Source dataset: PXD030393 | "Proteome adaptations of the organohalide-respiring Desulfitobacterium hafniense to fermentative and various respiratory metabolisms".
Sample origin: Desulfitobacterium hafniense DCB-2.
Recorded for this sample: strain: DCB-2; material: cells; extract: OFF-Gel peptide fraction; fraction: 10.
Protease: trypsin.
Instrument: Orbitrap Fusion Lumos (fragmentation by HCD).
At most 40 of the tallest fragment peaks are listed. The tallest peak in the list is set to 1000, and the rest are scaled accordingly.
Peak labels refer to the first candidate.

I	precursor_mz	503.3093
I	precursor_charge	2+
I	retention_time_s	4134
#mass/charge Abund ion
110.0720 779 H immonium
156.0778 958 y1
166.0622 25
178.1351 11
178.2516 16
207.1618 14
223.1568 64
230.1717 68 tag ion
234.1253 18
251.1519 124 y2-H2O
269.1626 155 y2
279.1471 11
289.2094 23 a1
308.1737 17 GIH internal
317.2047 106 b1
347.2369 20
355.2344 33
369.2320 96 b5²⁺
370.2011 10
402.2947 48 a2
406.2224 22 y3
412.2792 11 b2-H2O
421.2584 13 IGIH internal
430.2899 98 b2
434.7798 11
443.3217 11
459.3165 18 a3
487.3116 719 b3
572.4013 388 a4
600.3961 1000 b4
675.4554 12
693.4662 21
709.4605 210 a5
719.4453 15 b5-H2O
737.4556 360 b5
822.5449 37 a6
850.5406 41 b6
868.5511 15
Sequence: (tmt)-SIGIHLH
Probability: 99%
Next best: none in contention
Modifications: a TMT 6/10/11-plex tag on the N-terminus; Elemental formula: C43[13C]4H77N12[15N]O11; Calculated mass: 1004.5970 Da; Precursor mass error: +7.0 ppm; Share of listed intensity explained: 95%; Cleavages seen: 6 of 6; Species: Desulfitobacterium hafniense; Observed mass: 1004.604 Da; Cleavage: one end was not made by the enzyme